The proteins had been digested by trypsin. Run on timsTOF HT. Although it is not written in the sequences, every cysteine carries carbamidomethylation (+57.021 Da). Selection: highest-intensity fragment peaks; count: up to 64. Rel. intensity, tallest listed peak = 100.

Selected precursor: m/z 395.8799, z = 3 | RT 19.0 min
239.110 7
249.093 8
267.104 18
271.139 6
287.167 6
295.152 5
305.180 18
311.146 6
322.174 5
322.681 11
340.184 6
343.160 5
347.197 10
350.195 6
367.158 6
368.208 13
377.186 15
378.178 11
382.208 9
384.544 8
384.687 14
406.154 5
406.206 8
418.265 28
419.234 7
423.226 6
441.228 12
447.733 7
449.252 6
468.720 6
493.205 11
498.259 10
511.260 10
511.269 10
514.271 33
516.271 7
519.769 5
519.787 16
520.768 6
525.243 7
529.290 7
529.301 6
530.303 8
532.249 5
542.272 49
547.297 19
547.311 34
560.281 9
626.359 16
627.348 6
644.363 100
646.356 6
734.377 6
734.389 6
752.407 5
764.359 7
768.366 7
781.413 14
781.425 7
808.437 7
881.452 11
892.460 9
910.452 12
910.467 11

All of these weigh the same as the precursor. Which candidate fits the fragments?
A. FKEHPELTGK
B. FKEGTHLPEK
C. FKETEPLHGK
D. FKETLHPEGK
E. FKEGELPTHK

A, that is, FKEHPELTGK. Matched b and y ions by option: 13 for A, 3 for B, 4 for C, 3 for D and 3 for E.

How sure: 99%
Explained peaks: 287.167 y3-H2O+, 305.180 y3+, 322.174 internal PEL-H2O, 322.681 y6++, 340.184 internal PEL, 382.208 y7-H2O++, 384.687 b6++, 418.265 y4+, 441.228 b7++, 493.205 internal EHPE, 498.259 internal PELTG, 511.260 b9-H2O++, 511.269 y9-NH3++, 519.787 y9++, 525.243 b4-NH3+, 529.301 y5-H2O+, 542.272 b4+, 547.311 y5+, 626.359 y6-H2O+, 644.363 y6+, 768.366 b6+, 781.425 y7+, 881.452 b7+, 892.460 y8-H2O+, 910.467 y8+